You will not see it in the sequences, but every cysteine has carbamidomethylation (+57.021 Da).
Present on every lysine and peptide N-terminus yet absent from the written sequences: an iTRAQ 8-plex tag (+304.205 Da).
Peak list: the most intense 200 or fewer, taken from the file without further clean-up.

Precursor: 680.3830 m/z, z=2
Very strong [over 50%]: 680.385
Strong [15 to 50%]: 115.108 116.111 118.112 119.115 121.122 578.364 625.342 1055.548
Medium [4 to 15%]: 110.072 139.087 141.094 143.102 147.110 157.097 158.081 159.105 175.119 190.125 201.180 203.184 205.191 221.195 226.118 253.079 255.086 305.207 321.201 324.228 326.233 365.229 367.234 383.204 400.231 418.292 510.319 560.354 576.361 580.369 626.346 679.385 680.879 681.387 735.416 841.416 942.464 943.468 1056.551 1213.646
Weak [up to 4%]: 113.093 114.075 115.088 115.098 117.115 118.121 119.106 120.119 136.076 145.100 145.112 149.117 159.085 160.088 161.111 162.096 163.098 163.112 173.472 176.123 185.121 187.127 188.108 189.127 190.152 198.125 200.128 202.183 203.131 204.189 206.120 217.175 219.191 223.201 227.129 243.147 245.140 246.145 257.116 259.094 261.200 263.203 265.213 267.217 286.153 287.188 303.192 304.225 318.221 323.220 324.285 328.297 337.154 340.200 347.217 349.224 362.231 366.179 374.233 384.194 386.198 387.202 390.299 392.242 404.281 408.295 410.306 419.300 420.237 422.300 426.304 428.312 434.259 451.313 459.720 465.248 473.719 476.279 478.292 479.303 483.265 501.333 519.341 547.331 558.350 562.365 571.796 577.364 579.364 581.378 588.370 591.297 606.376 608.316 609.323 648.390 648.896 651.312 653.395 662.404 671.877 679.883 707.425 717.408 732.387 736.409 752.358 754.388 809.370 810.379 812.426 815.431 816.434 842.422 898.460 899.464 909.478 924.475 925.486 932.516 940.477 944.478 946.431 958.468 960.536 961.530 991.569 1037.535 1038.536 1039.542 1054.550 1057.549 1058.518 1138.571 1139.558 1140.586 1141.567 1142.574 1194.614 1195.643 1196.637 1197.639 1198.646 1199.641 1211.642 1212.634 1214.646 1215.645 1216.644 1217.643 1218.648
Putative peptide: LTSEPQPQR
Assignment confidence: 0.98
Modifications: only the fixed ones
Elemental formula: C51[13C]7H98N17[15N]O19
Theoretical neutral mass: 1358.7461 Da
Mass error: +3.9 ppm
Backbone bonds with an ion: 6 of 8
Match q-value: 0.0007
Observed mass: 1358.751 Da
Residues whose order the peaks leave open: P5-Q6, P7-Q8
Assignments: tag reporter (115.108), tag reporter (116.111), tag reporter (117.115), tag reporter (118.112), tag reporter (118.121), tag reporter (119.106), tag reporter (119.115), tag reporter (120.119), tag reporter (121.122), y1 (175.119), y1 iso1 (176.123), y2-NH3 (286.153), y3-NH3 (383.204), a1 (390.299), y3 (400.231), b2-H2O (501.333), b2 (519.341), b3-H2O (588.370), b3 (606.376), y5-NH3 (608.316), y5-NH3 iso1 (609.323), y5 (625.342), y5 iso1 (626.346), precursor(2+) (680.385), a4 (707.425), b4-H2O (717.408), b4 (735.416), y6 (754.388), y7 (841.416), y7 iso1 (842.422), y8 (942.464), y8 iso1 (943.468), y8 iso2 (944.478), b6 (960.536)

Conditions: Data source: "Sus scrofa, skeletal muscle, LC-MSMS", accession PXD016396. The analysed material came from Sus scrofa domesticus. Conditions of this sample: run type: fraction series; strain: Duroc x Landrace x Large White crossbred; material: longissimus dorsi skeletal muscle; multiplexed diets: control (1.31% lysine), lysine deficiency (0.83% lysine), lysine rescue, pooled reference; fraction: 10. Proteins were digested with trypsin. Instrument = Orbitrap Fusion; fragmentation = HCD.